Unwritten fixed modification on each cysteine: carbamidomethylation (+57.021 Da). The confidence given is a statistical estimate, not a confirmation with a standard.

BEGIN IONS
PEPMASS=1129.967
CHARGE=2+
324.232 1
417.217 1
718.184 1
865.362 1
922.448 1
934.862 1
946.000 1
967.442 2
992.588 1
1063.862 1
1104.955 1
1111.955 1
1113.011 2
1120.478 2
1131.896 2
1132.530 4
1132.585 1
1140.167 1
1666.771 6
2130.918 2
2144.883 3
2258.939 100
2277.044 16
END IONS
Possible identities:
  DKFEGNCAEQDGSGWWMNK, tentative
Observed mass: 2257.919 Da
Marked peaks: 934.862 = y16++

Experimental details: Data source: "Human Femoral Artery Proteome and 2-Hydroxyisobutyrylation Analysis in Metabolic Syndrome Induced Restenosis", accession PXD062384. The sample was prepared from Homo sapiens. Digestion enzyme: trypsin. Note that the instrument was timsTOF Pro. Charge deconvolution was applied to those fragments whose charge was readable.